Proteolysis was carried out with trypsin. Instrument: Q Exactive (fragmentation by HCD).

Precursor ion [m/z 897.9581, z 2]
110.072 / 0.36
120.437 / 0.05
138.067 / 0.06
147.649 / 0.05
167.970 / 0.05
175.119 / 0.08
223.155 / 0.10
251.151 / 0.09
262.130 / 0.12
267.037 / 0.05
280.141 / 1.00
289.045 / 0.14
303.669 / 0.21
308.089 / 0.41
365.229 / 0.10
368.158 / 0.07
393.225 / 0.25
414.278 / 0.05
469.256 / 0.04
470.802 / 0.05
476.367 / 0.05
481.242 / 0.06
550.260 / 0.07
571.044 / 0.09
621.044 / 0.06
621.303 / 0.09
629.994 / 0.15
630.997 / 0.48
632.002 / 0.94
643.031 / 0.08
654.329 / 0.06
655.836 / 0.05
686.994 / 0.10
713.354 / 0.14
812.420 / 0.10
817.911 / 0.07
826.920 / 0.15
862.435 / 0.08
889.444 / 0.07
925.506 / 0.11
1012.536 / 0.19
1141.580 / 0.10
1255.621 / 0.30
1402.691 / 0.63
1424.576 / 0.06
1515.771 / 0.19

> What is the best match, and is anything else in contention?
1. AAHIFNESLVC(cam)HQIR | very strong

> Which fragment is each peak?
mz,ion
175.119,y1
713.354,y5
812.420,y6
925.506,y7
1012.536,y8
1141.580,y9
1255.621,y10
1402.691,y11
1515.771,y12
826.920,y13++
862.435,y14++
280.141,b3
393.225,b4
817.911,y13-H2O++
262.130,b3-H2O
365.229,a4
889.444,precursor-NH3++
223.155,int(HI-CO)
251.151,int(HI)
469.256,int(AHIF)
110.072,imm. H

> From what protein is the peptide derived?
Unconventional myosin-Ib (Myo1b, P46735), residues 603 to 617.

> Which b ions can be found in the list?
b3 and b4.

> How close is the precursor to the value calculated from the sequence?
The calculated m/z is 897.9570, so the error is +1.2 ppm.